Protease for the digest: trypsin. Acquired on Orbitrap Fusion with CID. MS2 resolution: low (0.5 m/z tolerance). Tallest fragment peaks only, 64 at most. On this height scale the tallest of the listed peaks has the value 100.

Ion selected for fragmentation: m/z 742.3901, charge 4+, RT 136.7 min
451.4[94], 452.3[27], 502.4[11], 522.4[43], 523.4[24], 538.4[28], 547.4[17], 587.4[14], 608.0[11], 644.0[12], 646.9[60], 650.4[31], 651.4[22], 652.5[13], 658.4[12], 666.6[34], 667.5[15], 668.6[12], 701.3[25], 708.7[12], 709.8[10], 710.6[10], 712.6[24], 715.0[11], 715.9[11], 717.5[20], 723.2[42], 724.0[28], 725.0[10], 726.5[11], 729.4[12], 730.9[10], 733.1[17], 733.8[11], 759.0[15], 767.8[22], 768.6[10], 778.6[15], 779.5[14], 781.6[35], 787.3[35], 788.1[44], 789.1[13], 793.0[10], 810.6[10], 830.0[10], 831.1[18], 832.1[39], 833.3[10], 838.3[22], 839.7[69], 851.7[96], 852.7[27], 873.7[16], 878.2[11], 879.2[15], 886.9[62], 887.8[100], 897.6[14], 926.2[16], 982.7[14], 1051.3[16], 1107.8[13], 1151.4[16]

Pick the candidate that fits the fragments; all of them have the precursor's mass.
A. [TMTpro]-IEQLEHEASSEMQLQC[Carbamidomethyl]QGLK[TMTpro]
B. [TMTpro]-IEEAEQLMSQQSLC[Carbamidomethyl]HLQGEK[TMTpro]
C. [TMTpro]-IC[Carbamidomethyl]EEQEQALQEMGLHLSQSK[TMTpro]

Answer C: [TMTpro]-IC[Carbamidomethyl]EEQEQALQEMGLHLSQSK[TMTpro]. Per candidate, the matched b and y ions number 5 for A, 4 for B and 15 for C.

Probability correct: 99%
Assignments: y1 = 451.4, y1 iso1 = 452.3, y2 = 538.4, y3 = 666.6, y3 iso1 = 667.5, y10++ = 717.5, b10++ = 767.8, y11++ = 781.6, b11++ = 832.1, y12++ = 838.3, y13++ = 873.7, b12++ = 897.6, b13++ = 926.2, b14++ = 982.7, b15++ = 1051.3, b16++ = 1107.8, b17++ = 1151.4